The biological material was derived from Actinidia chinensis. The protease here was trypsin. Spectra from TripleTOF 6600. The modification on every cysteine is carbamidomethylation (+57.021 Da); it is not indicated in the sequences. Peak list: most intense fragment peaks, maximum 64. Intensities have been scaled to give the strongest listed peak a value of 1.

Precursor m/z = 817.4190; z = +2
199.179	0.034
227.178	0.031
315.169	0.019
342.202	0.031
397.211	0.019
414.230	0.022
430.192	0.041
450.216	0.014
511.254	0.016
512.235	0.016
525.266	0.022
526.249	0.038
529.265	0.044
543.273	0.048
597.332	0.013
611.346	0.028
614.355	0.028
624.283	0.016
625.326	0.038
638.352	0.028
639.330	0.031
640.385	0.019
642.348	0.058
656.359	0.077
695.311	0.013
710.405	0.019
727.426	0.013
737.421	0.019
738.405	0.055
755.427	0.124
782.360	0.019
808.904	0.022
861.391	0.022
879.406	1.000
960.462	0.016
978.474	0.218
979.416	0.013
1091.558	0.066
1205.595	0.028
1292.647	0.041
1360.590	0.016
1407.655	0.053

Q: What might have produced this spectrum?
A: LLDSNLVPSASSSESK (0.99)

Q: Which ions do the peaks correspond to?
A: 450.216 y4, 624.283 y6, 695.311 y7, 782.360 y8, 879.406 y9, 978.474 y10, 1091.558 y11, 1205.595 y12, 1292.647 y13, 1407.655 y14, 227.178 b2, 342.202 b3, 543.273 b5, 656.359 b6, 755.427 b7, 861.391 y9-H2O, 960.462 y10-H2O, 525.266 b5-H2O, 526.249 b5-NH3, 638.352 b6-H2O, 639.330 b6-NH3, 737.421 b7-H2O, 738.405 b7-NH3, 199.179 a2, 808.904 p-NH3 2+, 430.192 internal LDSN

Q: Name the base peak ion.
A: It is y9 at m/z 879.406: the last 9 residues (PSASSSESK), charge 1+.

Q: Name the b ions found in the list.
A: b2, b3, b5, b6 and b7.